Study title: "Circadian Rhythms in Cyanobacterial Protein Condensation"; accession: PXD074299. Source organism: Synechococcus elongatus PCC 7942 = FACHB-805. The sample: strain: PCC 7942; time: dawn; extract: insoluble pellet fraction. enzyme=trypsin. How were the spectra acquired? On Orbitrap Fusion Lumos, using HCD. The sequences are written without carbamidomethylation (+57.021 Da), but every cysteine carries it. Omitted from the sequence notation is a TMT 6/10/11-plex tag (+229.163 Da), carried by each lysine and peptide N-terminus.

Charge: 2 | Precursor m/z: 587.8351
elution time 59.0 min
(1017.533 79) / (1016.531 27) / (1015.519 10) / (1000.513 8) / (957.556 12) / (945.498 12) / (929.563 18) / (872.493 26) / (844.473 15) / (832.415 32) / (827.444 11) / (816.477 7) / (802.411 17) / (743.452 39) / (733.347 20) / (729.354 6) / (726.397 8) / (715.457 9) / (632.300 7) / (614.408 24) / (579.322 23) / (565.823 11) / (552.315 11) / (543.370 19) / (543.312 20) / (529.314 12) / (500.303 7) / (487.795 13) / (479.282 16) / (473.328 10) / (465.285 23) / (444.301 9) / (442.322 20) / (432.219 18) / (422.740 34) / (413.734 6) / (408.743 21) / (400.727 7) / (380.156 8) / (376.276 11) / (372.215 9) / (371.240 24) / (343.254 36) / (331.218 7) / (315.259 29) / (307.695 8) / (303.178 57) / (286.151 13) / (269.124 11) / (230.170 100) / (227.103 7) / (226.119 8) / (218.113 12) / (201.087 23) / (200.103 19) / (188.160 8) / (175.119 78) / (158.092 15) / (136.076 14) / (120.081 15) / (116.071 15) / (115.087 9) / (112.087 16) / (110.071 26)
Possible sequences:
1. LVTAEEQR	secure
PTMs: only the fixed ones; Cleavages seen: 7 of 7; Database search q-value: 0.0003; Neutral mass: 1173.656 Da; Order not shown by the fragments: none
Assignments:
230.170  cleaved tag
175.119  y1
303.178  y2
743.452  b5
343.254  b1
832.415  y7
315.259  a1
872.493  b6
614.408  b4
579.322  precursor-NH3++
442.322  b2
733.347  y6
543.370  b3
432.219  y3
112.087  Imm-R-NH3
158.092  y1-NH3
286.151  y2-NH3
715.457  a5
632.300  y5